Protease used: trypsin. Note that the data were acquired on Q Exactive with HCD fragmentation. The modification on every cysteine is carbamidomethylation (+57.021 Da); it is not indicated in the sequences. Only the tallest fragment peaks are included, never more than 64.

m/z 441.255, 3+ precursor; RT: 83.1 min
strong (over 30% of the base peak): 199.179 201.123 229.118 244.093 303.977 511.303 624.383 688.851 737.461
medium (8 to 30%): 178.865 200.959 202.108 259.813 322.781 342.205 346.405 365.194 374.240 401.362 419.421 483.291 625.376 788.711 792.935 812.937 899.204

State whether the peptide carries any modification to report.
No reportable modification.

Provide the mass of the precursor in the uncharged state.
That works out to 1320.743 Da: (m/z − 1.00728) × 3.

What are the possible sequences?
DQLDIIIHNLK
Confidence in the match: 99%
Next best: none close

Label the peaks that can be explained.
374.240 y3, 511.303 y4, 624.383 y5, 737.461 y6, 483.291 y8^2, 244.093 b2, 342.205 internal LDI, 365.194 internal IHN